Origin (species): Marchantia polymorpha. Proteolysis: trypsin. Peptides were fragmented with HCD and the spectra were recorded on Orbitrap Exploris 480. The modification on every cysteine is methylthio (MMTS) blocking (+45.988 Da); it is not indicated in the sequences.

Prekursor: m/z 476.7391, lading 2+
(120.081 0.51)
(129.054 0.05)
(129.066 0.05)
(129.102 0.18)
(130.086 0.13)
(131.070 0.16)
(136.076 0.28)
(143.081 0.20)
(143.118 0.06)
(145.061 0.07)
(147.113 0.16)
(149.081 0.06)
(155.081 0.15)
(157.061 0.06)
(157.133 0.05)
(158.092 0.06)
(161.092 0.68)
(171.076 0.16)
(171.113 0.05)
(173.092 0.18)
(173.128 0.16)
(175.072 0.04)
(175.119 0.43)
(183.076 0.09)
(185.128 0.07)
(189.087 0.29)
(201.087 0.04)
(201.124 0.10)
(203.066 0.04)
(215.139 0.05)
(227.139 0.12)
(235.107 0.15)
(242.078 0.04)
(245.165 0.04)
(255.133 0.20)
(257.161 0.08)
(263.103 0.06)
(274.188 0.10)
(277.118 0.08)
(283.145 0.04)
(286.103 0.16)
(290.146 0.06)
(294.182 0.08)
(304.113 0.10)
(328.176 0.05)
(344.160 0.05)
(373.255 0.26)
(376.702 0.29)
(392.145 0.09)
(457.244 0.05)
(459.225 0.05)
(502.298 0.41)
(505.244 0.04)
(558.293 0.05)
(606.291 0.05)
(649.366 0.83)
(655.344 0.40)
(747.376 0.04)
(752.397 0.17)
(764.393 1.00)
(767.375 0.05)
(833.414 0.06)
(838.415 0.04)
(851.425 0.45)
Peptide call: TSDFEVVR
Conf.: very strong
Modifications: none; Molecular formula: C41H65N11O15; Explained intensity: 58%; Cleavages seen: 7 of 7; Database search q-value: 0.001; Neutral mass: 951.464 Da; Stretches of unproven order: none
Interpreted peaks: 120.081 (imm(F)) | 158.092 (y1-NH3+) | 161.092 (a2+) | 171.076 (b2-H2O+) | 175.072 (internal SD-CO) | 175.119 (y1+) | 189.087 (b2+) | 203.066 (internal SD) | 235.107 (internal DF-CO) | 257.161 (y2-NH3+) | 263.103 (internal DF) | 274.188 (y2+) | 277.118 (internal FE) | 286.103 (b3-H2O+) | 304.113 (b3+) | 373.255 (y3+) | 392.145 (internal DFE) | 502.298 (y4+) | 649.366 (y5+) | 764.393 (y6+) | 833.414 (y7-H2O+) | 851.425 (y7+)